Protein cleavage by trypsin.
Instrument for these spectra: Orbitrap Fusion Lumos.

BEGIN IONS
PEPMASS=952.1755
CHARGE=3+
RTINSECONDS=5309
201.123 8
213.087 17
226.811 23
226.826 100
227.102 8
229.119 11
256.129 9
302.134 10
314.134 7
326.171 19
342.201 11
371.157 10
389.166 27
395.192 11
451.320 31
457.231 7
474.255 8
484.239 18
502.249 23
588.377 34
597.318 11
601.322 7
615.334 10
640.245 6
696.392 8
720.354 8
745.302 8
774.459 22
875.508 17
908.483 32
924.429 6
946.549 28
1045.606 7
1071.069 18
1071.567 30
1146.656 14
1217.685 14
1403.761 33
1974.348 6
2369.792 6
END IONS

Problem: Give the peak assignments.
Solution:
| m/z | ion |
|---|---|
| 201.123 | internal TV |
| 213.087 | internal PD |
| 227.102 | internal PE |
| 229.119 | internal DI |
| 256.129 | b3-H2O |
| 302.134 | internal SVD |
| 314.134 | internal PES |
| 326.171 | internal PDL |
| 342.201 | internal DIL |
| 371.157 | b4-H2O |
| 389.166 | b4 |
| 451.320 | y1 |
| 474.255 | a5 |
| 484.239 | b5-H2O |
| 502.249 | b5 |
| 588.377 | y2 |
| 597.318 | b6-H2O |
| 615.334 | b6 |
| 696.392 | b7-H2O |
| 774.459 | y3 |
| 875.508 | y4 |
| 908.483 | y14^2+ |
| 946.549 | y5 |
| 1045.606 | y6 |
| 1071.069 | y17^2+ |
| 1071.567 | y17^2+ M+1 |
| 1146.656 | y7 |
| 1217.685 | y8 |
| 1403.761 | y10 |

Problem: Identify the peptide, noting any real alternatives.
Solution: SSVDILVPDLPESVADATVATWHK[+304.2071]
Confidence in the match: near certain, 99%
Could also be: none close

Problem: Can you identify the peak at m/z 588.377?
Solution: The signal at m/z 588.377 is annotated y2: the last 2 residues (HK), charge 1+.